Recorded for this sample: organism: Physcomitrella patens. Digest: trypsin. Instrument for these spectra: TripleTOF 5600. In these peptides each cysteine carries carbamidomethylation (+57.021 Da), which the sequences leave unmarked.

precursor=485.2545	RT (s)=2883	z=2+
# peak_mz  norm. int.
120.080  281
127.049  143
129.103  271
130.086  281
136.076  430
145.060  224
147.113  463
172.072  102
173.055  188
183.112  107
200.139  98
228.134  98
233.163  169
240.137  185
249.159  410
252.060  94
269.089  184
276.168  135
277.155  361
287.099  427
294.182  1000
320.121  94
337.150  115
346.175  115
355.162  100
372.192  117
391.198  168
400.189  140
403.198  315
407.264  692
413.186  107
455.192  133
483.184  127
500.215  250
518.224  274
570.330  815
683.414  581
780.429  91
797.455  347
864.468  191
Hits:
1) DGNLYLFK (0.99)
Modifications: none | Formula: C46H68N10O13 | Calculated mass: 968.4967 Da | Precursor mass error: -2.4 ppm | Explained intensity: 69% | Bond coverage: 6 of 7 | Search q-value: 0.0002 | Observed mass: 968.494 Da | Order taken from the database: D1-G2
Assignments: imm. F = 120.080, y1-H2O = 129.103, y1-NH3 = 130.086, imm. Y = 136.076, a2 = 145.060, y1 = 147.113, int GN = 172.072, b2 = 173.055, int NL-CO = 200.139, int NL = 228.134, b3-H2O = 269.089, y2-NH3 = 277.155, b3 = 287.099, y2 = 294.182, int NLY = 391.198, b4 = 400.189, y3 = 407.264, y4 = 570.330, y5 = 683.414, y6-NH3 = 780.429, y6 = 797.455